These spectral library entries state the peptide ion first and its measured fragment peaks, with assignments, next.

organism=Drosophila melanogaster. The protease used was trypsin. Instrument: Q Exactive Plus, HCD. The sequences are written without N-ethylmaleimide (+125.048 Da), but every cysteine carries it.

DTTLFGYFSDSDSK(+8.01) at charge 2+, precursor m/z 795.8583
110.072 : 64, 112.603 : 51, 120.081 : 223 = immonium F, 128.944 : 46,
129.103 : 83, 130.065 : 56, 136.076 : 353 = immonium Y, 137.117 : 67 = y(1)-18,
147.113 : 50, 159.092 : 72, 181.097 : 95, 183.149 : 38,
185.128 : 58, 187.144 : 131 = internal TL-28, 189.087 : 73 = a(2), 197.129 : 48 = internal TL-18,
199.072 : 104 = b(2)-18, 215.139 : 105 = internal TL, 217.082 : 79 = b(2), 233.165 : 51,
242.160 : 89 = y(2), 247.108 : 47, 249.160 : 112, 254.114 : 48,
256.093 : 38, 265.119 : 46, 275.103 : 65, 277.155 : 93,
282.109 : 343, 292.130 : 124, 298.177 : 45, 300.119 : 894 = b(3)-18,
318.130 : 282 = b(3), 357.186 : 47 = y(3), 357.249 : 52, 385.209 : 37,
395.193 : 46, 403.220 : 42 = a(4), 407.157 : 162, 413.204 : 407 = b(4)-18,
431.215 : 152 = b(4), 444.218 : 128 = y(4), 515.333 : 38, 559.247 : 78 = y(5),
560.275 : 39 = b(5)-18, 578.283 : 49 = b(5), 646.278 : 176 = y(6), 678.814 : 49 = y(12)-18^2,
793.346 : 321 = y(7), 816.482 : 44, 828.532 : 76, 870.496 : 55,
956.410 : 227 = y(8), 956.589 : 88, 995.421 : 41 = y(9)-18, 1012.437 : 40,
1013.431 : 999 = y(9), 1071.617 : 148, 1142.487 : 43 = y(10)-18, 1159.496 : 54,
1160.500 : 972 = y(10), 1273.585 : 130 = y(11), 1299.729 : 141, 1374.632 : 48 = y(12)
Conf.: confident